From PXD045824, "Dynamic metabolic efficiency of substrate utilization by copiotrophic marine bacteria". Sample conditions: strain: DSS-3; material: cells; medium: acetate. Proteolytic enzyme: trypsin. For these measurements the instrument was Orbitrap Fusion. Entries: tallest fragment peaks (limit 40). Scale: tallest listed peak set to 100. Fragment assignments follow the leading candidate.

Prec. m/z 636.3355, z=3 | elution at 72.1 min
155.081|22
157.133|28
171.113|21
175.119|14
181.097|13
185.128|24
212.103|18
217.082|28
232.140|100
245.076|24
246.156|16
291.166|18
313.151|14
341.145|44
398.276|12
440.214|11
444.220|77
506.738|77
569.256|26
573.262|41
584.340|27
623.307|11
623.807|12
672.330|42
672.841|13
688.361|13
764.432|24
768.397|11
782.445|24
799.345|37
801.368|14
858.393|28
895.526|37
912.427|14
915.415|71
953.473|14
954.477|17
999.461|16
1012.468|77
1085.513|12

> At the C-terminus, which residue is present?
It is arginine (R).

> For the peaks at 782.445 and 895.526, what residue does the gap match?
The difference is 113.081, which corresponds to leucine or isoleucine (L/I), residue mass 113.084.

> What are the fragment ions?
175.119 is y1, 232.140 is y2, 444.220 is y4, 573.262 is y5, 672.330 is y6, 801.368 is y7, 858.393 is y8, 915.415 is y9, 1012.468 is y10, 506.738 is y10^2, 398.276 is b4, 584.340 is b6, 782.445 is b8, 895.526 is b9, 764.432 is b8-18, 155.081 is int. PG, 171.113 is int. VA, 212.103 is int. PGG, 341.145 is int. PGGE, 440.214 is int. PGGEV, 569.256 is int. PGGEVE

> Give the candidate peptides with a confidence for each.
GKLVADPTLPGGEVEPDGR (almost certain, 99%)

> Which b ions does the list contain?
b4, b6, b8 and b9.

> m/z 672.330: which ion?
m/z 672.330 = y6; the last 6 residues (VEPDGR), charge 1+.